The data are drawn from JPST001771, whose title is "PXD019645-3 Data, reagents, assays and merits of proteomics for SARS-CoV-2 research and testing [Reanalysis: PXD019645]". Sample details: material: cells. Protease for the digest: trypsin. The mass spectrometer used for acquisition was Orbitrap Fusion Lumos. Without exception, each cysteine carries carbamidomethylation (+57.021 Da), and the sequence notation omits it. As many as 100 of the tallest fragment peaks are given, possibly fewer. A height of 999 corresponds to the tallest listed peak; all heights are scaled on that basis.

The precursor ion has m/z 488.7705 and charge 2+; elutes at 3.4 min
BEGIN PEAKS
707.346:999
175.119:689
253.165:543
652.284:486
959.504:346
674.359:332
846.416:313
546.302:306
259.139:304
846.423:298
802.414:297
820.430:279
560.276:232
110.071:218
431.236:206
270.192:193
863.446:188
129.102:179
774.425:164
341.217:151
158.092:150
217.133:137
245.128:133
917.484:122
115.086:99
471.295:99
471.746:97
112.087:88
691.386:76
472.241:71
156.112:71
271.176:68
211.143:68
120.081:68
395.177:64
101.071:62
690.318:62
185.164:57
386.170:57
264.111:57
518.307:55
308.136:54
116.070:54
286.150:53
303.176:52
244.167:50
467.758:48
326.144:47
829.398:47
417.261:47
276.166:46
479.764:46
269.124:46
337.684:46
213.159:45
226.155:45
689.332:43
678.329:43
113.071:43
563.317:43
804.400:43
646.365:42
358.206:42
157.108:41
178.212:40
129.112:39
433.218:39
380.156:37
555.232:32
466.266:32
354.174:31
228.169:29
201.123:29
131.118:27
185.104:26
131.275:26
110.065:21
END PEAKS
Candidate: LRFEQQR (0.99)
Mods: none
Calculated mass: 975.5250 Da
Precursor mass error: +1.5 ppm
Observed mass: 975.526 Da
Order not shown by the fragments: none
Assigned peaks:
101.071,Imm-Q
112.087,Imm-R-NH3
120.081,Imm-F
129.112,Imm-R
157.108,y1-H2O+
158.092,y1-NH3+
175.119,y1+
253.165,b2-NH3+
270.192,b2+
286.150,y2-NH3+
303.176,y2+
337.684,b5++
354.174,y5++
417.261,b3+
431.236,y3+
433.218,RFE internal
479.764,precursor-H2O++
518.307,a4+
546.302,b4+
560.276,y4+
646.365,a5+
674.359,b5+
689.332,y5-H2O+
690.318,y5-NH3+
707.346,y5+
774.425,a6+
802.414,b6+
846.423,y6-NH3+
863.446,y6+